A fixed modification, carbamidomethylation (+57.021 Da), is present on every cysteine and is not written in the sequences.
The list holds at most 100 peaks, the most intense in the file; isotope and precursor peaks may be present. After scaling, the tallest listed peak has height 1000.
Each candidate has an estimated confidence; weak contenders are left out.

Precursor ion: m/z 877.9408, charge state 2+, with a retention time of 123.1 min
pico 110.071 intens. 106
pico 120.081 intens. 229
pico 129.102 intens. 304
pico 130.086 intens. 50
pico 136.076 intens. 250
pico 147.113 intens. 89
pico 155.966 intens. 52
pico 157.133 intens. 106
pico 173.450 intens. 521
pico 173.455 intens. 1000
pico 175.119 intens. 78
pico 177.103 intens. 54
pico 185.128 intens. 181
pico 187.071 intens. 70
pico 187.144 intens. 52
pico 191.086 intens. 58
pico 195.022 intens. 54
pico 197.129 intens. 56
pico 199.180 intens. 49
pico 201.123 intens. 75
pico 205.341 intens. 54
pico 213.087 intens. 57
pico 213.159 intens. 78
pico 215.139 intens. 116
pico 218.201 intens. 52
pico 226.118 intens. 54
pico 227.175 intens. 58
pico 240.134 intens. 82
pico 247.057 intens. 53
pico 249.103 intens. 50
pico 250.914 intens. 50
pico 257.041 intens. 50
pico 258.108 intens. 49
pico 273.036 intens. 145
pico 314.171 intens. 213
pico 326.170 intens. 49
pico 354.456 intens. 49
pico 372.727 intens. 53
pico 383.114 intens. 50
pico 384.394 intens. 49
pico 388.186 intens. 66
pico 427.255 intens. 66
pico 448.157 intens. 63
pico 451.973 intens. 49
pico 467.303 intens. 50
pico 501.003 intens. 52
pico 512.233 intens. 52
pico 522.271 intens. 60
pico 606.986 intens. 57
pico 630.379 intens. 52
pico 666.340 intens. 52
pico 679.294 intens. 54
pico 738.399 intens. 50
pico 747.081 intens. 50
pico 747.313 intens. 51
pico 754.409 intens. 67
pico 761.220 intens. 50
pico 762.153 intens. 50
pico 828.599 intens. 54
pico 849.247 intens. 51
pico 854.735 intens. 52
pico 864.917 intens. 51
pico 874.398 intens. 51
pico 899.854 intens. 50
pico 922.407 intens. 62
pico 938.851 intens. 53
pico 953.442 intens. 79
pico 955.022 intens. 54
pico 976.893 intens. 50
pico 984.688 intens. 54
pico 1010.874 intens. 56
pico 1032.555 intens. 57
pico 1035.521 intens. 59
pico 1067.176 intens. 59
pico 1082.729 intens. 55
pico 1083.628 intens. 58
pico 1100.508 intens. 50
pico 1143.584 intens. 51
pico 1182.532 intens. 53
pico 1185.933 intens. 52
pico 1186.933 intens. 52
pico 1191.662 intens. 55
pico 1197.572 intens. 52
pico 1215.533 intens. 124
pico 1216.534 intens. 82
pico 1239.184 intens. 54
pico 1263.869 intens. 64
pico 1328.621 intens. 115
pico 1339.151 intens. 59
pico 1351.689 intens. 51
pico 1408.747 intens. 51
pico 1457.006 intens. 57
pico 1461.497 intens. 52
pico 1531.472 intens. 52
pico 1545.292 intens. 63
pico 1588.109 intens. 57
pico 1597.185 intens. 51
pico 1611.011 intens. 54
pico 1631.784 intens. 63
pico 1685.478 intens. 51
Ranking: {"LAEIIDFEEAQAFMK": "confident"}
Elemental formula: C80H123N17O25S
Error: +4.2 ppm
Cleavages seen: 7 of 14
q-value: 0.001
Precursor neutral mass: 1753.867 Da
Residues whose order the peaks leave open: L1-A2, E8-M14
Peak identities: 147.11 = y1+; 953.44 = y8+; 1100.51 = y9+; 1215.53 = y10+; 1328.62 = y11+; 185.13 = b2+; 314.17 = b3+; 427.26 = b4+; 129.10 = y1-H2O+; 130.09 = y1-NH3+; 157.13 = a2+; 120.08 = imm. F; 1216.53 = y10+ isotope

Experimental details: The study covers Sulfurospirillum multivorans and Sulfurospirillum cavolei NBRC 109482. Proteolysis was carried out with trypsin. Mass spectrometer Orbitrap Fusion, fragmentation HCD.